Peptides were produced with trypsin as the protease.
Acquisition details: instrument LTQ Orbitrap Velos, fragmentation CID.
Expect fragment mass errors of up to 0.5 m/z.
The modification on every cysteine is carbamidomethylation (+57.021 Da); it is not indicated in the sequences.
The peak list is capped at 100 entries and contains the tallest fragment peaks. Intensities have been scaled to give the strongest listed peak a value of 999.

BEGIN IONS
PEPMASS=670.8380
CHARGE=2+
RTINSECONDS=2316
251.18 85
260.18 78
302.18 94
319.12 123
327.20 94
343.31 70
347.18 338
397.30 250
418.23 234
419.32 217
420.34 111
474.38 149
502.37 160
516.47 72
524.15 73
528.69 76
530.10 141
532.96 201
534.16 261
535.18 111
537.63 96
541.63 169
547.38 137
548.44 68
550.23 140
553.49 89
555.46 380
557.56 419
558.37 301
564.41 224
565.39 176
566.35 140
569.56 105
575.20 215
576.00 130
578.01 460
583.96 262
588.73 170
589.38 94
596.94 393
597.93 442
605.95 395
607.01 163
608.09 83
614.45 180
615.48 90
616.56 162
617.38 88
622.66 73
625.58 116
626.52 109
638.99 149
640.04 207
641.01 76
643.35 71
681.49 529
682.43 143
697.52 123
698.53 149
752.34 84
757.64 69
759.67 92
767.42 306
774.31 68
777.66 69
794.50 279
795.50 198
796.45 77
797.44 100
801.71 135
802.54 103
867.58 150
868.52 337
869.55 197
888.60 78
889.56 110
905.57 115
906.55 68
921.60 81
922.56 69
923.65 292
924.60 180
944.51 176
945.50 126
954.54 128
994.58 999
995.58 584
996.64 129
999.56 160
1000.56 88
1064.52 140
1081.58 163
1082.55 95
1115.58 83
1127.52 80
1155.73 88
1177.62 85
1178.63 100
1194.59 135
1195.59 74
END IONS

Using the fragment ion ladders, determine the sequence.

For the precursor at m/z 670.8380 in charge state 2+, the neutral mass is 1339.661 Da.

Starting from water plus a proton (19.018), the y series reads from the C-terminus:
y2 260.18: +241.16 = a gap, perhaps K/Q + L/I
y3 397.30: +137.12 = H
y5 681.49: +284.19 = a gap, perhaps F + H, or H + M(+15.99), or K/Q + R
y6 794.50: +113.01 = L/I
y7 923.65: +129.15 = E
y8 994.58: +70.93 = A
Spacing between the final y ion and MH+: 346.09 = a gap, perhaps C(+57.02) + W

From the N-terminus, the b series, with one proton (1.007) as its origin:
b2 347.18: +346.17 = a gap, perhaps C(+57.02) + W
b3 418.23: +71.05 = A
b4 547.38: +129.15 = E
b ion 944.51: +397.13 = a gap (residues unknown)
b ion 1081.58: +137.07 = H
b ion 1194.59: +113.01 = L/I
Difference between MH+ less water and the last b ion: 128.07 = K/Q

These steps get as far as {346.17}AEL{284.19}HL(K/Q), leaving the gaps open. Read L as L or I.

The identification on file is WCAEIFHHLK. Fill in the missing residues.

WC[Carbamidomethyl] weighs 346.110, for the gap of 346.17.
FH weighs 284.127, for the gap of 284.19.
Whole peptide: calculated 1339.650 Da, measured 1339.661.

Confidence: 0.99
Fragment annotation: 994.58: y8 | 995.58: y8 isotope | 681.49: y5 | 578.01: y9++ | 597.93: b9++ | 347.18: b2 | 923.65: y7 | 794.50: y6 | 397.30: y3 | 418.23: b3 | 924.60: y7 isotope | 944.51: b7 | 1081.58: b8 | 682.43: y5 isotope | 547.38: b4 | 1194.59: b9 | 945.50: b7 isotope | 319.12: a2 | 905.57: y7-H2O | 1082.55: b8 isotope | 260.18: y2 | 1195.59: b9 isotope | 516.47: y4-H2O | 643.35: b5-NH3